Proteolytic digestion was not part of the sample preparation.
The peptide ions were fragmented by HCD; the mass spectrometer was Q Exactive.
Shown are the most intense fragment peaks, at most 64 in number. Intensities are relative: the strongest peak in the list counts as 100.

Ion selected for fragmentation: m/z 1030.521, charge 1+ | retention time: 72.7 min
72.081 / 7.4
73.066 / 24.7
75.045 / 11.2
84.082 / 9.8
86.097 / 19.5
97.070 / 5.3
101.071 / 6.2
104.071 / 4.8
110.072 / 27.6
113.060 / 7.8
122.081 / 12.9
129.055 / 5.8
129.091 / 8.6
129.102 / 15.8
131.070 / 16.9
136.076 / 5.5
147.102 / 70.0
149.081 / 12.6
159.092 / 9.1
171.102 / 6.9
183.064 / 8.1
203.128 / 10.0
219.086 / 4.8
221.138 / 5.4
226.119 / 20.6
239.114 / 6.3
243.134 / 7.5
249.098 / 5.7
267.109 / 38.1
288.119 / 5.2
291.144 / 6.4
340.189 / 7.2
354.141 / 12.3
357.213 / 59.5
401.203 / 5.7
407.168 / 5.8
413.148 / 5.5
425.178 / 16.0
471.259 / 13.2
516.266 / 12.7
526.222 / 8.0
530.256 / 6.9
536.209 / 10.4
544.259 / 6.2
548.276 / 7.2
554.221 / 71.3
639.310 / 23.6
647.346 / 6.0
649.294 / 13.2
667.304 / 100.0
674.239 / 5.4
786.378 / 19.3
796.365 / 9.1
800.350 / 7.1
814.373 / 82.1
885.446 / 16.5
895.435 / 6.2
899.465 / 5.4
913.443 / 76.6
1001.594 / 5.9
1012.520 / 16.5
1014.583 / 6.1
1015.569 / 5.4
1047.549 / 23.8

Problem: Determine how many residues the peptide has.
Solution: Residues: 9.

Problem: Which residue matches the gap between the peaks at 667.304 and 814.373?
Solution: Subtraction gives 147.069, which matches the residue mass of phenylalanine (F) (147.068).

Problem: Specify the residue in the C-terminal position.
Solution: V (valine).

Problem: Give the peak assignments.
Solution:
72.081  immonium V
86.097  immonium L/I
110.072  immonium H
239.114  a2
243.134  internal EI
267.109  b2
288.119  internal ESA
354.141  b3
401.203  internal SAEI
407.168  b4-H2O
425.178  b4
526.222  a5
536.209  b5-H2O
554.221  b5
639.310  a6
649.294  b6-H2O
667.304  b6
786.378  a7
796.365  b7-H2O
814.373  b7
885.446  a8
895.435  b8-H2O
913.443  b8

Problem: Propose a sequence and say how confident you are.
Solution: HESAEIFVV, secure, 99%

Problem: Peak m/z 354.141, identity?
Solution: The peak at m/z 354.141 comes from b3, that is, the first 3 residues (HES), charge 1+.

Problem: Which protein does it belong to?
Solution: pre-rRNA 2'-O-ribose RNA methyltransferase FTSJ3 (FTSJ3, Q8IY81), residues 188 to 196.

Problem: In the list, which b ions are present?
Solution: b2, b3, b4, b5, b6, b7 and b8.